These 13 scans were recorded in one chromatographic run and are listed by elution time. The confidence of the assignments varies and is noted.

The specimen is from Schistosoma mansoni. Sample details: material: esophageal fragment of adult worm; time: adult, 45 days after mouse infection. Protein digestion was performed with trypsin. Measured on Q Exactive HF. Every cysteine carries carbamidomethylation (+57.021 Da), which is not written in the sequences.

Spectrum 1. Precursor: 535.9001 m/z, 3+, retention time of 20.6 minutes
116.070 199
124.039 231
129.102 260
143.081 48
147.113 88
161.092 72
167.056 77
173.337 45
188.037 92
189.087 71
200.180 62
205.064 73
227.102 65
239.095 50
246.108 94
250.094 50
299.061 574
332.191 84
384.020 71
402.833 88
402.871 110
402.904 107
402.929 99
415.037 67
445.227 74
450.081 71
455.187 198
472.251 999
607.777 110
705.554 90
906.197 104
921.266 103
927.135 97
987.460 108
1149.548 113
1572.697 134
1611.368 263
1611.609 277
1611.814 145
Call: STGM[+15.9949]PEDM[+15.9949]QEHAIK (confidence 90%)
Mods: oxidation on M4 and oxidation on M8
Mass error: -1.6 ppm
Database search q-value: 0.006
Assigned peaks: y1-H2O 129.10 | y1 147.11 | a2 161.09 | b2 189.09 | b3 246.11 | y8 987.46 | y10-CH4SO 1149.55

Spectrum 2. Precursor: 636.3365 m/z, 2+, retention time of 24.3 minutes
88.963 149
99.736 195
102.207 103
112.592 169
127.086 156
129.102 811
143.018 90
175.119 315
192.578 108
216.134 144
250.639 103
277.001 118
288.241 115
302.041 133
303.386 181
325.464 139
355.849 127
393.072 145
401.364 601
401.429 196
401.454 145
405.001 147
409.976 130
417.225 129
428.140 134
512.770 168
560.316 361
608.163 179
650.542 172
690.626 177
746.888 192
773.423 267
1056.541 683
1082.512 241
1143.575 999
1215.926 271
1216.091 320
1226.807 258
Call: KSGPENVSNIAR (confidence 90%)
Mods: none
Mass error: -3.5 ppm
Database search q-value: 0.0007
Assigned peaks: y1 175.12 | b2 216.13 | y5 560.32 | y7 773.42 | y10 1056.54 | y11 1143.58

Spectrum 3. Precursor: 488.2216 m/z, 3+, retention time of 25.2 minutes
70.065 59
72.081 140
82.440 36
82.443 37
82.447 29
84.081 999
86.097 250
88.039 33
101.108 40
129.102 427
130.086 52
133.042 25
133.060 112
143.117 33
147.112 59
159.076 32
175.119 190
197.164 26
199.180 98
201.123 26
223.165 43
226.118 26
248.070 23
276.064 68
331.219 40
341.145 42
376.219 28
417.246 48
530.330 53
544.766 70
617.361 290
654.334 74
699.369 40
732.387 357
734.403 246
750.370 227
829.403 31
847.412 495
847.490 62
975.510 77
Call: DCVASCVPQDRR (confidence 90%)
Mods: only the fixed ones
Mass error: -1.6 ppm
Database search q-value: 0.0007
Assigned peaks: Imm-P 70.07 | Imm-V 72.08 | a1 88.04 | Imm-C(cam) 133.04 | y1 175.12 | a2 248.07 | b2 276.06 | y2 331.22 | y9^2 544.77 | y5-NH3 654.33
Probable co-eluting peptide: KDDSILER, 2+, precursor 488.26. Ions: y3 417.25 | y4 530.33 | y5 617.36 | y6 732.39 | y7 847.41

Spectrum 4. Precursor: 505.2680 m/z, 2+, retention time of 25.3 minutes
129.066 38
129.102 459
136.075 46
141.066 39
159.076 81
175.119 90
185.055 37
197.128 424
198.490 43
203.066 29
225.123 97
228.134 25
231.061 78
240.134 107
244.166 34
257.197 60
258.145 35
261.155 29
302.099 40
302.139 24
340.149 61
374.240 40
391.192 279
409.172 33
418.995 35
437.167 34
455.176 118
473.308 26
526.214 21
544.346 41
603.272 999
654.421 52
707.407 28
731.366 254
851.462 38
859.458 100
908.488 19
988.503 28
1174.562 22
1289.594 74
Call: TGGSYAVVQK (confidence 90%)
Mods: none
Mass error: -2.5 ppm
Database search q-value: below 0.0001
Assigned peaks: y1-H2O 129.10 | Imm-Y 136.08 | b2-H2O 141.07 | b2 159.08 | y2-NH3 258.15 | y3 374.24 | y4 473.31 | y5 544.35 | y6 707.41 | y8 851.46 | y9 908.49

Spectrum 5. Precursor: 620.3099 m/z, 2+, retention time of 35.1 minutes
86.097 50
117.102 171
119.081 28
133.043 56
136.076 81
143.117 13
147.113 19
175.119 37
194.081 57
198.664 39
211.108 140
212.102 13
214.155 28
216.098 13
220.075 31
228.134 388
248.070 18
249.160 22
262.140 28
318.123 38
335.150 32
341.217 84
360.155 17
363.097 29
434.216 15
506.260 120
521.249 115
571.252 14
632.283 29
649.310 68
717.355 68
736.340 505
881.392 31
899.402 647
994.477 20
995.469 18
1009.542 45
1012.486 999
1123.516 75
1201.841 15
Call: VQLYSQSVCR (confidence 99%)
Mods: only the fixed ones
Mass error: -2.0 ppm
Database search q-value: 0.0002
Assigned peaks: Imm-L/I 86.10 | Imm-C(cam) 133.04 | Imm-Y 136.08 | y1 175.12 | b2-NH3 211.11 | int(SQ) 216.10 | b2 228.13 | y2-NH3 318.12 | y2 335.15 | b3 341.22 | y3 434.22 | y4 521.25 | y5-NH3 632.28 | y5 649.31 | y6 736.34 | y7-H2O 881.39 | y7 899.40 | y8-H2O 994.48 | y8-NH3 995.47 | y8 1012.49 | y9-NH3 1123.52

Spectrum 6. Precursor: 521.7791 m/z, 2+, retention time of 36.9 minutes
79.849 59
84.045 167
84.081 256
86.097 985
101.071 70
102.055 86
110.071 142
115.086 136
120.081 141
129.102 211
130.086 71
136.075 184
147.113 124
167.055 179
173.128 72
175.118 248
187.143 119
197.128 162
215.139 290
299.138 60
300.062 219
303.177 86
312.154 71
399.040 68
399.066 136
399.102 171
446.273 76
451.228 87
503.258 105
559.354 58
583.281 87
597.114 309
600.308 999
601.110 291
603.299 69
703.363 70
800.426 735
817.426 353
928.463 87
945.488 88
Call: EISLPAEQR (confidence 99%)
Mods: none
Mass error: -1.8 ppm
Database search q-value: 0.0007
Assigned peaks: Imm-E-H2O 84.05 | Imm-L/I 86.10 | Imm-Q 101.07 | a1 102.06 | y1 175.12 | a2 215.14 | y2 303.18 | b3-H2O 312.15 | y4 503.26 | y5-NH3 583.28 | y5 600.31 | y7 800.43

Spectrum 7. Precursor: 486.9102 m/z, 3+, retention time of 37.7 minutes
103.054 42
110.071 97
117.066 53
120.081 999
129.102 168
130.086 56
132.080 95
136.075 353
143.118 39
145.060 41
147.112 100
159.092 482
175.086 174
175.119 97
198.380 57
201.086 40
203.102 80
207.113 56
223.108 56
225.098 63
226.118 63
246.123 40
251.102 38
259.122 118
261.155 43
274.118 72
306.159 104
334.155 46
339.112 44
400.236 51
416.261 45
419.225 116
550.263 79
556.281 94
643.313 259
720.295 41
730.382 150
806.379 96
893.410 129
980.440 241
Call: AEETNLANEAIQR (confidence 90%)
Mods: none
Mass error: -1.6 ppm
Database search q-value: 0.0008
Assigned peaks: y1 175.12 | b2 201.09 | y3 416.26 | y6 730.38
Probable co-eluting peptide: GSFWSSYSHSANK, 3+, precursor 486.55. Ions: b2 145.06 | y1 147.11 | y2 261.16 | y4 419.23 | y5 556.28 | y6 643.31 | y7 806.38 | y8 893.41 | y9 980.44

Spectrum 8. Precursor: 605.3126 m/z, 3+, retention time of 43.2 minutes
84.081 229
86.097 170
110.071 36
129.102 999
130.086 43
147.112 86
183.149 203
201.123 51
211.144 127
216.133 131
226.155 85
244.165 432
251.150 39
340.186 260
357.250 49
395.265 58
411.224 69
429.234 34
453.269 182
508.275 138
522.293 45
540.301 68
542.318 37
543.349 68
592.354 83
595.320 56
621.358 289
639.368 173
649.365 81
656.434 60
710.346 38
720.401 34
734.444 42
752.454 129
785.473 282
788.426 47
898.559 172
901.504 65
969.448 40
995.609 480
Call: HLLLGDASSSNADTSVVK (confidence 60%)
Assigned peaks: Imm-K-NH3 84.08 | Imm-L/I 86.10 | Imm-H 110.07 | y1-H2O 129.10 | y1-NH3 130.09 | y1 147.11 | b2 251.15 | b6 649.37 | b7 720.40

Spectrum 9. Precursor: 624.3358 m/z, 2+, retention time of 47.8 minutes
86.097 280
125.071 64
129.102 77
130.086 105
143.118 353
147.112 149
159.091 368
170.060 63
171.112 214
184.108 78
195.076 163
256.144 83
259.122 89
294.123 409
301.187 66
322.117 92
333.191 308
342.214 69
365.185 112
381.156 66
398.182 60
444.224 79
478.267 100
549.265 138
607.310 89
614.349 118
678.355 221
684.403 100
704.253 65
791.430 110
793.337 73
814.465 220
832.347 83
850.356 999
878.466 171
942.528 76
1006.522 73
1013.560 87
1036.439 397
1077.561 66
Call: GIAGASLAEIM[+15.9949]AK (confidence 99%)
Mods: oxidation on M11
Mass error: -1.7 ppm
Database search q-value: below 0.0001
Assigned peaks: Imm-L/I 86.10 | y1-H2O 129.10 | y1-NH3 130.09 | a2 143.12 | y1 147.11 | b2 171.11 | y3-CH4SO 301.19 | y3 365.19 | y4 478.27 | y5 607.31 | y6-CH4SO 614.35 | y7 791.43 | y8-CH4SO 814.47 | y8 878.47 | y10-CH4SO 942.53 | y10 1006.52 | y11-CH4SO 1013.56 | y11 1077.56
Probable co-eluting peptide: NPWGDESEWK, 2+, precursor 624.27. Ions: y2 333.19 | b3 398.18 | y4 549.27 | y6 793.34 | y7 850.36 | y8 1036.44

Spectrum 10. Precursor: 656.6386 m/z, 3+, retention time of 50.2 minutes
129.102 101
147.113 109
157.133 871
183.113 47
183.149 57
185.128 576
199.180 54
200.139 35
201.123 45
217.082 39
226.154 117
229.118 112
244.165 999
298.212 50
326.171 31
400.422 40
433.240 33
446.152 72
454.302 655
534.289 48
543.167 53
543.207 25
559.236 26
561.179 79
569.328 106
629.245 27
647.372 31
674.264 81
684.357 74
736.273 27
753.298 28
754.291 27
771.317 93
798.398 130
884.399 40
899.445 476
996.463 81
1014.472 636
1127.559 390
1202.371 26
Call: QCM[+15.9949]QTEEIDGILTTQGK (confidence 90%)
Mods: oxidation on M3
Mass error: -1.8 ppm
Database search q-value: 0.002
Assigned peaks: y1-H2O 129.10 | y1 147.11 | y4 433.24 | y5 534.29 | y6 647.37
Probable co-eluting peptide: ALLDTNDDPIPK, 2+, precursor 656.34. Ions: b2 185.13 | y2 244.17 | b3 298.21 | y4 454.30 | y5 569.33 | y6 684.36 | y7 798.40 | y8 899.45 | y9 1014.47 | y10 1127.56

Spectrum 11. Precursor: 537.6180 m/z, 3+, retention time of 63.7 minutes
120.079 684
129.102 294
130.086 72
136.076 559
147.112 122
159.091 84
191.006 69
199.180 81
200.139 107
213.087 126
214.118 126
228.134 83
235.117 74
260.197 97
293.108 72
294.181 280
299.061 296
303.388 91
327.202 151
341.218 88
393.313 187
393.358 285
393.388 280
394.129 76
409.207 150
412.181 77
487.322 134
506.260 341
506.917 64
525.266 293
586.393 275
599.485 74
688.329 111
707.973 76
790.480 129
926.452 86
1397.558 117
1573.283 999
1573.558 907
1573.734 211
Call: VQLPPVDQLDPDFK (confidence 90%); or EGKLDYDGFVNLIK (confidence 5%)
Mods: none
Mass error: -1.9 ppm
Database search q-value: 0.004
Assigned peaks (top candidate): Imm-F 120.08 | y1-H2O 129.10 | y1-NH3 130.09 | y1 147.11 | a2 200.14 | b2 228.13 | y2 294.18 | b3 341.22 | y3 409.21 | y4 506.26

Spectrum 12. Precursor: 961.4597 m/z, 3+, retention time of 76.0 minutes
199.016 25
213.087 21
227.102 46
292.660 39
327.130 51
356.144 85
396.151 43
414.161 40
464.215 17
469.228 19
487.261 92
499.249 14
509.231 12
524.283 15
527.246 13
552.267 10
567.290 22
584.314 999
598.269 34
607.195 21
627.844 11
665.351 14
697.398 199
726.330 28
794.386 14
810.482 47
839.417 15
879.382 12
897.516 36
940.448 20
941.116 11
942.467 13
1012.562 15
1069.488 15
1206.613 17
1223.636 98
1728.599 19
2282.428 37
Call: LTPEELEQLNDDFDPDNSLLPPSQR (confidence 90%)
Mods: none
Mass error: -1.6 ppm
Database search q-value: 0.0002
Assigned peaks: int(DP) 213.09 | int(PE) 227.10 | y5^2 292.66 | int(PDN) 327.13 | int(PEE) 356.14 | int(PDNS) 414.16 | int(PEEL) 469.23 | y4 487.26 | int(PDNSL) 527.25 | b5-H2O 552.27 | y5-NH3 567.29 | y5 584.31 | int(PEELE) 598.27 | b6-H2O 665.35 | y6 697.40 | int(PEELEQ) 726.33 | b7-H2O 794.39 | y7 810.48 | y8 897.52 | y11-NH3 1206.61 | y11 1223.64

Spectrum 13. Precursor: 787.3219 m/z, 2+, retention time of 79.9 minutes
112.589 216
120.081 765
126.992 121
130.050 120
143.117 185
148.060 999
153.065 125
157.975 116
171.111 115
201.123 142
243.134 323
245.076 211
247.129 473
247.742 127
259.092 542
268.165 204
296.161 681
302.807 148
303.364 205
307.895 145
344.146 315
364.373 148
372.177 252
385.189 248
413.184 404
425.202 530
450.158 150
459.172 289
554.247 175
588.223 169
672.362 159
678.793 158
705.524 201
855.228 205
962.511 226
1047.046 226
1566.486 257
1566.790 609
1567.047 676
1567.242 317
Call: [-17.0265]-QALEEADDLDDEVE (confidence 90%)
Mods: cyclisation to pyroglutamate on the N-terminus
Mass error: -1.4 ppm
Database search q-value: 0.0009
Assigned peaks: y1-H2O 130.05 | y1 148.06 | y2 247.13 | a3 268.17 | b3 296.16 | int(DDL) 344.15 | int(LEE) 372.18 | b4 425.20 | int(DDLD) 459.17 | b5 554.25